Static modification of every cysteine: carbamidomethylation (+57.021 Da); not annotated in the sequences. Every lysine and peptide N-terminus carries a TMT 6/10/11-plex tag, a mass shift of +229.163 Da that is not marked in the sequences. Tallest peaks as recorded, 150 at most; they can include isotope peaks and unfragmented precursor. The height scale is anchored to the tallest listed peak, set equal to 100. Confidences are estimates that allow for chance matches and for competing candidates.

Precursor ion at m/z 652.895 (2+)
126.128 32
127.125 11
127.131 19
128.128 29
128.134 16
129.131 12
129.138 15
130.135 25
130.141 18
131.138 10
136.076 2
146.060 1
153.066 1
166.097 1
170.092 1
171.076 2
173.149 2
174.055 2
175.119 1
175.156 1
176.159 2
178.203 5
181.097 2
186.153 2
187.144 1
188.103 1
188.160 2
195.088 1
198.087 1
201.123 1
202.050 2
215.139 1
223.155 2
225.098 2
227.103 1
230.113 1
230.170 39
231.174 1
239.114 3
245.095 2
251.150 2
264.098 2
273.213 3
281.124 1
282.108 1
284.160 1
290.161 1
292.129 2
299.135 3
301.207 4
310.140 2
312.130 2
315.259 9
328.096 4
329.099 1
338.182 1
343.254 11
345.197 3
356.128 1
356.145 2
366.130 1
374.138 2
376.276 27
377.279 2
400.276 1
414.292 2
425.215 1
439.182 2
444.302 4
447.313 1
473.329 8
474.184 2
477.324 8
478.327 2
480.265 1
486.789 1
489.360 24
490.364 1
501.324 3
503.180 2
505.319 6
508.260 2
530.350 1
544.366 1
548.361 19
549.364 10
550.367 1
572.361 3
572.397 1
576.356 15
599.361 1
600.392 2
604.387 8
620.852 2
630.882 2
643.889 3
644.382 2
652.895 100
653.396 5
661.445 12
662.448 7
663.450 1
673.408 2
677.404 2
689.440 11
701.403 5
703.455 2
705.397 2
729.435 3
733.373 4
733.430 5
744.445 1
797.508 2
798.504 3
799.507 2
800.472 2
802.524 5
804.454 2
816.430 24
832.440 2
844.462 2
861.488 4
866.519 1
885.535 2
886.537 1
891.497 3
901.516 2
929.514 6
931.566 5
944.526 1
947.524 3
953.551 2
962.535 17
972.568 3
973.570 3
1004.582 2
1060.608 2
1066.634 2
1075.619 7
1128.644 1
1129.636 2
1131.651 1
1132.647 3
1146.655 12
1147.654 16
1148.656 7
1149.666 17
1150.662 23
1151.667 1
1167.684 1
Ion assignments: 652.895 [p++] | 230.170 [tag ion] | 126.128 [reporter ion] | 128.128 [reporter ion] | 376.276 [y1] | 130.135 [reporter ion] | 127.131 [reporter ion] | 130.141 [reporter ion] | 128.134 [reporter ion] | 129.138 [reporter ion] | 576.356 [y3] | 129.131 [reporter ion] | 127.125 [reporter ion] | 131.138 [reporter ion] | 473.329 [a3] | 505.319 [y2] | 929.514 [b7] | 653.396 [p++ 13C] | 301.207 [b1] | 643.889 [p-H2O++] | 501.324 [b3] | 729.435 [b5] | 891.497 [y6] | 273.213 [a1] | 414.292 [b2] | 705.397 [y4] | 377.279 [y1 13C] | 644.382 [p-NH3++] | 600.392 [b4] | 1004.582 [y7] | 901.516 [a7] | 800.472 [b6] | 231.174 [tag ion 13C] | 572.397 [a4]
Putative peptide: ALSVEAEK (probable)
Elemental formula: C52[13C]8H103N11[15N]2O18; Calculated mass: 1303.7753 Da; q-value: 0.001; Source protein: RNA-binding protein Ro60 (RO60, O08848); Protein positions: 217-224; Taxon: Mus musculus; Measured neutral mass: 1303.775 Da; Order not shown by the fragments: none
Another precursor seems to contribute: ITQEDIK/2 at m/z 652.89, with 444.302 [b2] | 489.360 [y2] | 572.361 [b3] | 604.387 [y3] | 701.403 [b4] | 733.430 [y4] | 816.430 [b5] | 861.488 [y5] | 962.535 [y6]

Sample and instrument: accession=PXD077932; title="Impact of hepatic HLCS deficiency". Species: Mus musculus. Conditions of this sample: run type: fraction series; material: liver; genotype: Hlcs floxed; time: 24 h fasted; tmt mix: eGFP-injected control and iCre-injected Hlcs liver knockout; fraction: 1. Enzymatic digestion was performed using trypsin. Instrument: Orbitrap Fusion Lumos, HCD.